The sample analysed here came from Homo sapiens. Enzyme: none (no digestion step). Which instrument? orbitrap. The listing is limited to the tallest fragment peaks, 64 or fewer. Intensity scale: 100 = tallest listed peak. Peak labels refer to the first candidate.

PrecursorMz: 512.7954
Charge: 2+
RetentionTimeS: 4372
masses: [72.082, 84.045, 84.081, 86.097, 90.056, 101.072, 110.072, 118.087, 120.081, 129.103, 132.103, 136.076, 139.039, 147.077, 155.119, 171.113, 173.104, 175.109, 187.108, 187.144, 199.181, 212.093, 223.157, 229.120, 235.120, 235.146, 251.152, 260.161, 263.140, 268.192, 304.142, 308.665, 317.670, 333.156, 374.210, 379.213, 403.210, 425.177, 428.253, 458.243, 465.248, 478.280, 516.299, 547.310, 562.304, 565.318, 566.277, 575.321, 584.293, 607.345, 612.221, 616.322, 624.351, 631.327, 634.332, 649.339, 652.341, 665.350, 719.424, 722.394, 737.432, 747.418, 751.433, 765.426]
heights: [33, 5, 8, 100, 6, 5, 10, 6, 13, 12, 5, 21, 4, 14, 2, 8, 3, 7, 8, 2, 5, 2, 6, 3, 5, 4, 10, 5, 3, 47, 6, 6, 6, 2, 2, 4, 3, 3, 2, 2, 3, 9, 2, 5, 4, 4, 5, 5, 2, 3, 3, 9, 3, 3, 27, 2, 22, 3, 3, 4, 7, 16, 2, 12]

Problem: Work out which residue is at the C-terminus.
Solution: It is alanine (A).

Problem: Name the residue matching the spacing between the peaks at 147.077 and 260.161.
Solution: The gap amounts to 113.084; the matching residue is leucine or isoleucine (L/I) at residue mass 113.084.

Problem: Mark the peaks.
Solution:
y1	90.056
y2	147.077
y3	260.161
y6	547.310
b2	251.152
b4	379.213
b5	478.280
b6	565.318
b7	652.341
b8	765.426
b7-H2O	634.332
b7-H2O++	317.670
b8-H2O	747.418
b8-H2O++	374.210
a2	223.157
a7	624.351
a8	737.432
int. LG	171.113
int. VS	187.108
imm(V)	72.082
imm(L/I)	86.097
imm(H)	110.072

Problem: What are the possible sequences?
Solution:
1. HLAGVSSILGA (near certain)

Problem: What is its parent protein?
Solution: Cytochrome c oxidase subunit 1 (MT-CO1, P00395), residues 151 to 161.